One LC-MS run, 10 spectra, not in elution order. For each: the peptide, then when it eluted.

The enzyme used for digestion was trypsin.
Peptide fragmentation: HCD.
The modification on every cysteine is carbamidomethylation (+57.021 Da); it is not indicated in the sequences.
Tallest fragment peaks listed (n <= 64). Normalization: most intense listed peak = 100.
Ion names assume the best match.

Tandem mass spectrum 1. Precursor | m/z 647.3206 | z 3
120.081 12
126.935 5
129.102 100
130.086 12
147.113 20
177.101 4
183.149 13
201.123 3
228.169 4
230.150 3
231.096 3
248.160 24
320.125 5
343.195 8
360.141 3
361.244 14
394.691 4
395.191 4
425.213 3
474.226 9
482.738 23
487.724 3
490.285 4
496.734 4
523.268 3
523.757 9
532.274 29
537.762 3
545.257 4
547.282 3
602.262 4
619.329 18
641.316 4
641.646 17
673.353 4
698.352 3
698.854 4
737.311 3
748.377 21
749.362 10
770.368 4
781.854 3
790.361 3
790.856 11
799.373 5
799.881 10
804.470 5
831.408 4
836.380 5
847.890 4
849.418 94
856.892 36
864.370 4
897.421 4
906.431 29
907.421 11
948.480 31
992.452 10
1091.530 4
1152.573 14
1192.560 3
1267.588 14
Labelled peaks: 147.113 y1 +K | 248.160 y2 +T | 361.244 y3 +L | 490.285 y4 +E | 619.329 y5 +E | 748.377 y6 +E | 849.418 y7 +T | 425.213 y7 2+ | 948.480 y8 +V | 1152.573 y10 +GF | 1267.588 y11 +D | 698.352 y12 2+ +K | 799.373 y14 2+ +SD | 856.892 y15 2+ +D | 906.431 y16 2+ +V | 228.169 b2 +KV | 343.195 b3 +D | 545.257 b5 +SD | 673.353 b6 +K | 394.691 b7 2+ +D | 992.452 b9 +GF | 496.734 b9 2+ | 1091.530 b10 +V | 790.361 b14 2+ | 897.421 b16 2+ +LT | 129.102 y1-H2O | 130.086 y1-NH3 | 230.150 y2-H2O | 831.408 y7-H2O | 790.856 y14-NH3 2+ | 847.890 y15-H2O 2+ | 770.368 b7-H2O | 487.724 b9-H2O 2+ | 537.762 b10-NH3 2+ | 781.854 b14-NH3 2+ | 641.316 prec-H2O 3+ | 641.646 prec-NH3 3+ | 201.123 int VT | 231.096 int TE | 320.125 int DGF | 360.141 int TEE | 120.081 imm. F | 395.191 b7 2+ isotope | 698.854 y12 2+ isotope
Sequences that fit:
- KVDSDKDGFVTEEELTK [99%]
Retention time: 21.1 min

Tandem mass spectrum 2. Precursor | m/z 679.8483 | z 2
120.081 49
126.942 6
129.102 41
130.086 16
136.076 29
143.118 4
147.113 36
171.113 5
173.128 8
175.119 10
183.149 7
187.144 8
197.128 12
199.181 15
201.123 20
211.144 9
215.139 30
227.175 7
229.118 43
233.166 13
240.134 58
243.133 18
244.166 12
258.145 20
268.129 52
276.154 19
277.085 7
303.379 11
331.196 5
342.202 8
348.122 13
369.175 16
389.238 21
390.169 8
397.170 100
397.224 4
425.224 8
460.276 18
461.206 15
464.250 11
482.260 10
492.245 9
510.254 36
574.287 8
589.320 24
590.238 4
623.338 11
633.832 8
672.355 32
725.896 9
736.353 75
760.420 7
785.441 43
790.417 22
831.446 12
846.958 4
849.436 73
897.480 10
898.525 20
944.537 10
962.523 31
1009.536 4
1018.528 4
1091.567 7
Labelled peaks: 147.113 y1 +K | 276.154 y2 +E | 389.238 y3 +I | 460.276 y4 +A | 589.320 y5 +E | 736.353 y6 +M[+15.9949] | 849.436 y7 +I | 425.224 y7 2+ | 962.523 y8 +L | 1091.567 y9 +E | 268.129 b3 +[-17.0265]-QGV | 397.170 b4 +E | 510.254 b5 +L | 623.338 b6 +I | 129.102 y1-H2O | 130.086 y1-NH3 | 258.145 y2-H2O | 672.355 y6-CH4SO | 785.441 y7-CH4SO | 898.525 y8-CH4SO | 492.245 b5-H2O | 240.134 a3 | 369.175 a4 | 482.260 a5 | 199.181 int LI-CO | 201.123 int VE-CO | 215.139 int EL-CO | 227.175 int LI | 229.118 int VE | 243.133 int EL | 277.085 int M[+15.9949]E | 342.202 int VEL | 348.122 int M[+15.9949]EA | 390.169 int IM[+15.9949]E | 461.206 int IM[+15.9949]EA
Sequences that fit:
- [-17.0265]-QGVELIM[+15.9949]EAIEK [99%]
Retention time: 66.3 min

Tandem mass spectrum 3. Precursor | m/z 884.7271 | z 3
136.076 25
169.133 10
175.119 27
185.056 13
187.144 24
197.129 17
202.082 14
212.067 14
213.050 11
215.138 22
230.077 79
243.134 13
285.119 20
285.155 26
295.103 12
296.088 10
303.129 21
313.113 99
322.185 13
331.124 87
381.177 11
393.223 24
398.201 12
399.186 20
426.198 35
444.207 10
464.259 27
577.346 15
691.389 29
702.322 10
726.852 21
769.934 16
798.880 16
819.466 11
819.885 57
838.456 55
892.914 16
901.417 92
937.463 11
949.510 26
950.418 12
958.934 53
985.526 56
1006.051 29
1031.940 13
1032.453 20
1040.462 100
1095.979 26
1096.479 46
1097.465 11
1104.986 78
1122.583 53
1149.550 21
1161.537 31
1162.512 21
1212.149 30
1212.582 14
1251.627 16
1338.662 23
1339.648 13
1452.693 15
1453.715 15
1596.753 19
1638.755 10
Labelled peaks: 175.119 y1 +R | 322.185 y2 +F | 393.223 y3 +A | 464.259 y4 +A | 577.346 y5 +L | 691.389 y6 +N | 838.456 y7 +F | 985.526 y8 +F | 1122.583 y9 +H | 1251.627 y10 +E | 1338.662 y11 +S | 1452.693 y12 +N | 726.852 y12 2+ | 1638.755 y14 +GE | 819.885 y14 2+ | 901.417 y15 2+ +Y | 958.934 y16 2+ +D | 1040.462 y17 2+ +Y | 1104.986 y18 2+ +E | 1161.537 y19 2+ +L | 230.077 b2 +DN | 331.124 b3 +T | 444.207 b4 +L | 892.914 y15-NH3 2+ | 950.418 y16-NH3 2+ | 1031.940 y17-NH3 2+ | 1095.979 y18-H2O 2+ | 1096.479 y18-NH3 2+ | 212.067 b2-H2O | 213.050 b2-NH3 | 313.113 b3-H2O | 426.198 b4-H2O | 202.082 a2 | 303.129 a3 | 187.144 int TL-CO | 197.129 int TL-H2O | 215.138 int TL | 243.134 int LE | 136.076 imm. Y
Sequences that fit:
- DNTLEYDYGENSEHFFNLAAFR [99%]
Retention time: 67.3 min

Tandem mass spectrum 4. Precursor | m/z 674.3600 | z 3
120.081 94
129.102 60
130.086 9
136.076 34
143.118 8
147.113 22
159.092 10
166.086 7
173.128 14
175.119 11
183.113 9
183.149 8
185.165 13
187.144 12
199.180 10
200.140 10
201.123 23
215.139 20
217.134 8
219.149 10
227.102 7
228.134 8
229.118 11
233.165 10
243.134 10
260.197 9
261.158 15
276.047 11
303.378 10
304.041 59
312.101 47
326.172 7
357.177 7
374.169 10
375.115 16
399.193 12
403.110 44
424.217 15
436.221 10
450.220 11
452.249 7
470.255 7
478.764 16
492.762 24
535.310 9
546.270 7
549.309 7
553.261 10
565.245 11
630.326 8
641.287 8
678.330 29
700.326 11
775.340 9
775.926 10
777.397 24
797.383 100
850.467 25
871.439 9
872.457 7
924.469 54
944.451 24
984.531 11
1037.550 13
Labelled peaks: 147.113 y1 +K | 450.220 y4 +SSE | 565.245 y5 +D | 678.330 y6 +L | 777.397 y7 +V | 924.469 y8 +F | 1037.550 y9 +I | 546.270 b4 | 871.439 b7 +PLD | 436.221 b7 2+ | 492.762 b8 2+ +I | 549.309 b9 2+ +I | 129.102 y1-H2O | 130.086 y1-NH3 | 326.172 int PLD | 120.081 imm. F
Sequences that fit:
- KCEKPLDIIFVLDSSEK [99%]
Retention time: 67.5 min

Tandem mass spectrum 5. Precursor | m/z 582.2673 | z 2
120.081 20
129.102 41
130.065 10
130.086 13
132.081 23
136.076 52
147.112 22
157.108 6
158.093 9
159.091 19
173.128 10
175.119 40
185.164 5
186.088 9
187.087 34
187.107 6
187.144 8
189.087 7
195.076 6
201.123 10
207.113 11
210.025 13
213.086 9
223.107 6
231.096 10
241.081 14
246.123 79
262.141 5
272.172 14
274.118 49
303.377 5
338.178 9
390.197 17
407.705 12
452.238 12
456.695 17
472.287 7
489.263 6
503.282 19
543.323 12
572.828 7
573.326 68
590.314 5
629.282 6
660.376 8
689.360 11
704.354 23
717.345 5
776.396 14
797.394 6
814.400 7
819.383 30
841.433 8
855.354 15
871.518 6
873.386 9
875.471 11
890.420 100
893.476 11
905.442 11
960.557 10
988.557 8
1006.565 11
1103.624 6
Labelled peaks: 147.112 y1 +K | 262.141 y2 +D | 489.263 y4 +NL | 590.314 y5 +T | 704.354 y6 +N | 819.383 y7 +D | 890.420 y8 +A | 274.118 b2 +SW | 129.102 y1-H2O | 130.086 y1-NH3 | 873.386 y8-NH3 | 246.123 a2 | 159.091 imm. W
Sequences that fit:
- SWADNTNLDK [90%]
Retention time: 20.9 min

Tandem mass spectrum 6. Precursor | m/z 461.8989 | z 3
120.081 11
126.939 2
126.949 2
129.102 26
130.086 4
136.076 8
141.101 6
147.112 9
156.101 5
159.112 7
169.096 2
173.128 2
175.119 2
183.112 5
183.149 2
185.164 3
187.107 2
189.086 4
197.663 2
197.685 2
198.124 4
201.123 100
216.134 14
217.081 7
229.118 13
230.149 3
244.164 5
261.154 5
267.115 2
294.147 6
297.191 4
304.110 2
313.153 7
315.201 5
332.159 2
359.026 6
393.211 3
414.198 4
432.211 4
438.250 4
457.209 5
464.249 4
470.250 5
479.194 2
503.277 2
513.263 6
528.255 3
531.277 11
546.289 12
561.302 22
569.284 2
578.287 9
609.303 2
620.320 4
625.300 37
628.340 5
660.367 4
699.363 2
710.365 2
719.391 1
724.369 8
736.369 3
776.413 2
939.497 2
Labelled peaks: 147.112 y1 +K | 294.147 y2 +M[+15.9949] | 457.209 y3 +Y | 625.300 y5 +PA | 313.153 y5 2+ | 724.369 y6 +V | 939.497 y8 +SK | 470.250 y8 2+ | 578.287 y10 2+ +TD | 229.118 b2 +DI | 129.102 y1-H2O | 130.086 y1-NH3 | 230.149 y2-CH4SO | 393.211 y3-CH4SO | 464.249 y4-CH4SO | 561.302 y5-CH4SO | 660.367 y6-CH4SO | 438.250 y8-CH4SO 2+ | 546.289 y10-CH4SO 2+ | 569.284 y10-H2O 2+ | 201.123 a2 | 141.101 int PA-CO | 169.096 int PA | 189.086 int TD-CO | 198.124 int SK-H2O | 216.134 int SK | 217.081 int TD | 297.191 int SKV-H2O | 304.110 int TDS | 315.201 int SKV | 332.159 int PAY | 479.194 int PAYM[+15.9949] | 136.076 imm. Y
Sequences that fit:
- DITDSKVPAYM[+15.9949]K [99%]
Retention time: 25.9 min

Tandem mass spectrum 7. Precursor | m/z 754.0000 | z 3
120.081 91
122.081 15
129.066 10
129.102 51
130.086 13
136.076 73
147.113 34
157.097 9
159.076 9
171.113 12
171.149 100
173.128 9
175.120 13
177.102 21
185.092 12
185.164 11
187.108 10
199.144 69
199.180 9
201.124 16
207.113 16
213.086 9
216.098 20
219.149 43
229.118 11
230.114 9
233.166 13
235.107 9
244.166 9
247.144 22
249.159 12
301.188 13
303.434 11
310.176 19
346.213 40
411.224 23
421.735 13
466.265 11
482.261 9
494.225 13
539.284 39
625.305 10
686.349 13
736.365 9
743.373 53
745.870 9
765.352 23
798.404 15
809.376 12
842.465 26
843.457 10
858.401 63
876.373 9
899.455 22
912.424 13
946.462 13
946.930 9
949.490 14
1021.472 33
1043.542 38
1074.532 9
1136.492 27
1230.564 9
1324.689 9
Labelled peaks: 147.113 y1 +K | 310.176 y2 +Y | 411.224 y3 +T | 482.261 y4 +A | 539.284 y5 +G | 686.349 y6 +F | 743.373 y7 +G | 858.401 y8 +D | 1021.472 y9 +Y | 1136.492 y10 +D | 199.144 b2 +VV | 346.213 b3 +F | 129.102 y1-H2O | 130.086 y1-NH3 | 171.149 a2 | 129.066 int GA | 187.108 int VS | 216.098 int TN | 219.149 int VF-CO | 230.114 int GAT | 247.144 int VF | 120.081 imm. F | 136.076 imm. Y
Sequences that fit:
- VVFVSDDTNM[+15.9949]DYDGFGATYK [99%]
Retention time: 51.2 min

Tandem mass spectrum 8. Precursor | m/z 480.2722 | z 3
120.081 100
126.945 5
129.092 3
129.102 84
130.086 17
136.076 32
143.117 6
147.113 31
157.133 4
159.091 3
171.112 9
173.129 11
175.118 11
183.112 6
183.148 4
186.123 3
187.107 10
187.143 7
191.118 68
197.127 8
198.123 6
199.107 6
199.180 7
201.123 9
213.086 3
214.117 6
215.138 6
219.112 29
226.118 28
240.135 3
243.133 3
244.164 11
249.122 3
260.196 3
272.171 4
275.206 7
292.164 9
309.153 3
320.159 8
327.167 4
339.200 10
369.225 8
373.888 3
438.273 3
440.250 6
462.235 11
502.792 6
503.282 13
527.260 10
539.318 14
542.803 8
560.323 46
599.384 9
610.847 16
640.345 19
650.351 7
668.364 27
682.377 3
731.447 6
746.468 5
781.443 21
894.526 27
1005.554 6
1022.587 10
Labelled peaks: 147.113 y1 +K | 275.206 y2 +K | 438.273 y3 +Y | 539.318 y4 +T | 668.364 y5 +E | 781.443 y6 +I | 894.526 y7 +L | 1022.587 y8 +Q | 560.323 y9 2+ +P | 610.847 y10 2+ +T | 219.112 b2 +AF | 320.159 b3 +T | 129.102 y1-H2O | 130.086 y1-NH3 | 650.351 y5-H2O | 1005.554 y8-NH3 | 502.792 y8-H2O 2+ | 503.282 y8-NH3 2+ | 527.260 b5-H2O | 640.345 b6-H2O | 191.118 a2 | 292.164 a3 | 171.112 int TP-CO | 198.123 int PQ-CO | 199.107 int TP | 215.138 int IE-CO | 226.118 int PQ | 243.133 int IE | 249.122 int FT | 309.153 int TPQ-H2O | 327.167 int TPQ | 339.200 int PQL | 440.250 int TPQL | 682.377 int PQLIET | 120.081 imm. F | 136.076 imm. Y
Sequences that fit:
- AFTPQLIETYKK [99%]
Retention time: 52.0 min

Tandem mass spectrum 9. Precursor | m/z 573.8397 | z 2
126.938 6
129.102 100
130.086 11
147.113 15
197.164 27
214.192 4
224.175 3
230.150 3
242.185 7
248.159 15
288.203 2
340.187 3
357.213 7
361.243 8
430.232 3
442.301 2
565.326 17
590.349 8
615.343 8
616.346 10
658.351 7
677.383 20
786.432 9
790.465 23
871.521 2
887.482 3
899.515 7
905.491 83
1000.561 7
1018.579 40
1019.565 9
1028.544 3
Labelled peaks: 147.113 y1 +K | 248.159 y2 +T | 361.243 y3 +L | 590.349 y5 +TQ | 677.383 y6 +S | 790.465 y7 +L | 905.491 y8 +D | 1018.579 y9 +I | 242.185 b2 +KI | 357.213 b3 +D | 786.432 b7 | 899.515 b8 +L | 1000.561 b9 +T | 129.102 y1-H2O | 130.086 y1-NH3 | 230.150 y2-H2O | 887.482 y8-H2O | 224.175 b2-H2O | 340.187 b3-NH3 | 214.192 a2 | 871.521 a8 | 565.326 prec-NH3 2+ | 430.232 int LSTQ
Sequences that fit:
- KIDLSTQLTK [99%]
Retention time: 22.0 min

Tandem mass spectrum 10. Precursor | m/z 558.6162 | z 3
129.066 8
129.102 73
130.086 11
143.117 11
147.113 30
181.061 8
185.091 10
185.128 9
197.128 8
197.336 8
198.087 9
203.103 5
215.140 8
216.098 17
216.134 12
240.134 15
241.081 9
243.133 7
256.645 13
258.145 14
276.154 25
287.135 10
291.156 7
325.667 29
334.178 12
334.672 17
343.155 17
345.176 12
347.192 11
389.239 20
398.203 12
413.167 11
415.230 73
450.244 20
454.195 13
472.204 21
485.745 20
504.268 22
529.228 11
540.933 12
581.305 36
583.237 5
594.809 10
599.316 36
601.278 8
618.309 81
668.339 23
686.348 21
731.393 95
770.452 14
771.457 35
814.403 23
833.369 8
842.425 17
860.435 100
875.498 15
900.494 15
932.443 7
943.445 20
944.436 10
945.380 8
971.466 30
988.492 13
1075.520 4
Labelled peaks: 147.113 y1 +K | 276.154 y2 +E | 389.239 y3 +L | 504.268 y4 +D | 618.309 y5 +N | 731.393 y6 +I | 860.435 y7 +E | 988.492 y8 +Q | 1075.520 y9 +S | 415.230 b4 | 256.645 b5 2+ +P | 599.316 b6 +S | 686.348 b7 +S | 814.403 b8 +Q | 943.445 b9 +E | 129.102 y1-H2O | 130.086 y1-NH3 | 258.145 y2-H2O | 601.278 y5-NH3 | 842.425 y7-H2O | 971.466 y8-NH3 | 485.745 y8-H2O 2+ | 240.134 b2-NH3 | 398.203 b4-NH3 | 581.305 b6-H2O | 291.156 b6-H2O 2+ | 668.339 b7-H2O | 334.672 b7-H2O 2+ | 185.091 int PS | 198.087 int QS-H2O | 215.140 int EI-CO | 216.098 int QS | 243.133 int EI | 287.135 int QSA | 472.204 int EIND | 529.228 int PSSQE
Sequences that fit:
- KQSAPSSQEINDLEK [99%]
Retention time: 13.6 min